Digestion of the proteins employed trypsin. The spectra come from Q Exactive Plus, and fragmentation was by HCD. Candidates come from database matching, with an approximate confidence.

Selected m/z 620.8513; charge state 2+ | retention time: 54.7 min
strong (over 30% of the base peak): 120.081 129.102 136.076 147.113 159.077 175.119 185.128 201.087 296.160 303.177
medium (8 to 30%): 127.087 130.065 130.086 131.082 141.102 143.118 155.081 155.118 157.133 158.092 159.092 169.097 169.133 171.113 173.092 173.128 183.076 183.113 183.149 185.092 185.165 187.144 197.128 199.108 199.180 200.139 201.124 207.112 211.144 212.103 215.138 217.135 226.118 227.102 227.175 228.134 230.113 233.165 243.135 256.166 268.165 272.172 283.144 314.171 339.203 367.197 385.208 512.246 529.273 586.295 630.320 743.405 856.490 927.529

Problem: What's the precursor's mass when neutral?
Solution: The neutral mass is 1239.688 Da, from (m/z − 1.00728) × 2.

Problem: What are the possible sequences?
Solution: EALALLTPEQR [confident]

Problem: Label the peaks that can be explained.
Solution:
y1-NH3 158.092
a2 173.092
y1 175.119
b2-H2O 183.076
b2 201.087
int. ALA 256.166
b3-H2O 296.160
y2 303.177
b3 314.171
b4-H2O 367.197
b4 385.208
y4-NH3 512.246
y4 529.273
y5 630.320
y6 743.405
y7 856.490
y8 927.529

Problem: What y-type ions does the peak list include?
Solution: y1, y2, y4, y5, y6, y7 and y8.

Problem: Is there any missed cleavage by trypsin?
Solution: The peptide contains none.

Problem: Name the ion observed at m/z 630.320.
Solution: The peak at m/z 630.320 belongs to y5, i.e. the last 5 residues (TPEQR), charge 1+.

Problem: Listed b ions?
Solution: b2, b3 and b4.